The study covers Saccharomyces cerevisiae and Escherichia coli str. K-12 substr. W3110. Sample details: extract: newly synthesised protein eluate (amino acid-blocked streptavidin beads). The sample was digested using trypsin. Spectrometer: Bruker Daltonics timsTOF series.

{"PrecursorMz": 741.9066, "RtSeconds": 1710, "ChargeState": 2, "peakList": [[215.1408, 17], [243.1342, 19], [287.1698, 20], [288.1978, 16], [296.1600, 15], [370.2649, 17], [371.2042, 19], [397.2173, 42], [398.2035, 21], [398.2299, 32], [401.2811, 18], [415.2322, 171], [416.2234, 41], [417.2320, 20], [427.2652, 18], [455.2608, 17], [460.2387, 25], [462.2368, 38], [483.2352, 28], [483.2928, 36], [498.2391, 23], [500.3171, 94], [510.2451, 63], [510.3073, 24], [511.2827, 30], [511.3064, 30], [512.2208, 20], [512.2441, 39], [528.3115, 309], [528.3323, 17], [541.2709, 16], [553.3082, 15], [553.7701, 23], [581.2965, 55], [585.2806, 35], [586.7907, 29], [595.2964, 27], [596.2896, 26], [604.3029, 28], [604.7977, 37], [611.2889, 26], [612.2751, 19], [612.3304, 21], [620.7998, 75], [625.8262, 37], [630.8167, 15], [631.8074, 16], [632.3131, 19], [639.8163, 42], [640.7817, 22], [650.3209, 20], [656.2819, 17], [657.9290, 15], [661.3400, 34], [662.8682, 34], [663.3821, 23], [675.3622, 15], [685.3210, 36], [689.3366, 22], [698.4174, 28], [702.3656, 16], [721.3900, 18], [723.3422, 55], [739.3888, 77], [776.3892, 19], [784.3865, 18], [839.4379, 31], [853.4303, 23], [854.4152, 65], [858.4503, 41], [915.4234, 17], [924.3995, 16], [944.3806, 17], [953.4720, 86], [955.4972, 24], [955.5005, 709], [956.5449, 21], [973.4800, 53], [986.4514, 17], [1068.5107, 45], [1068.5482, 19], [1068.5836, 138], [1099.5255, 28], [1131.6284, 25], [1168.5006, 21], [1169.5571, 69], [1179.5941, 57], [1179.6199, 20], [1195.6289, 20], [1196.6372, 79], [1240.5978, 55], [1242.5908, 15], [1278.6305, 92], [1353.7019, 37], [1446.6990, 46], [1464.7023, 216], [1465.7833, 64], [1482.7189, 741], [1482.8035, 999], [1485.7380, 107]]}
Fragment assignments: {"288.1978": "y2+ +LR", "401.2811": "y3+ +L", "698.4174": "y6+ +PAE", "858.4503": "y7+ +C[Carbamidomethyl]", "955.5005": "y8+ +P", "1068.5836": "y9+ +L", "1196.6372": "y10+ +Q", "662.8682": "y11++ +K", "287.1698": "b3+ +TGK", "415.2322": "b4+ +Q", "528.3115": "b5+ +L", "953.4720": "b9+", "1195.6289": "b11+ +EL", "1179.6199": "y10-NH3+", "397.2173": "b4-H2O+", "398.2035": "b4-NH3+", "510.3073": "b5-H2O+", "511.2827": "b5-NH3+", "500.3171": "a5+", "1482.8035": "precursor+", "427.2652": "int GKQL"}
First choice: TGKQLPC[Carbamidomethyl]PAELLR [secure]
Modified residues: carbamidomethylation on C7 | Monoisotopic mass: 1481.8024 Da | Precursor error: -2.6 ppm | Intensity explained: 46% | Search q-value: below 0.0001 | Residues the ladder does not order: T1-G2, P8-A9, L12-R13